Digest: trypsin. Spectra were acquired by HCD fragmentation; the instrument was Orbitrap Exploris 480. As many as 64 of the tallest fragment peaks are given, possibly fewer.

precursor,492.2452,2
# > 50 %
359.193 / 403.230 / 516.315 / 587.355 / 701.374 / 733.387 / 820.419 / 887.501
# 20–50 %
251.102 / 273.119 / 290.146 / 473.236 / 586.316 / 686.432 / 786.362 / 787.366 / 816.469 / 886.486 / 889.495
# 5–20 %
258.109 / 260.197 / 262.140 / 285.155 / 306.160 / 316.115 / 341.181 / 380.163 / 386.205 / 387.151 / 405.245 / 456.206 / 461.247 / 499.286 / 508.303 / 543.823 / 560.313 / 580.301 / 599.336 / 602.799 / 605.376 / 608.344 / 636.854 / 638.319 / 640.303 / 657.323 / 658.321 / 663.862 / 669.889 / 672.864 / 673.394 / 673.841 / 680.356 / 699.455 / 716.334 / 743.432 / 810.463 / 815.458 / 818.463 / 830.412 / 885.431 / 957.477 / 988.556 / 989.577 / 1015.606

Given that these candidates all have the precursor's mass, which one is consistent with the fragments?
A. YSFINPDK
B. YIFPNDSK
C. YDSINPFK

Choose A, YSFINPDK. The number of matched b and y ions is 7 for A, 1 for B and 1 for C.

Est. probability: 99%
Annotation: 262.140: y2, 359.193: y3, 473.236: y4, 586.316: y5, 733.387: y6, 820.419: y7, 251.102: b2, 341.181: y3-H2O, 456.206: y4-NH3, 380.163: b3-H2O
Probably co-isolated: AGEEAKAEVALLDR/3 at m/z 491.26, with 258.109: b3, 290.146: y2, 387.151: b4, 403.230: y3, 516.315: y4, 587.355: y5, 657.323: b7, 786.362: b8, 815.458: y7, 885.431: b9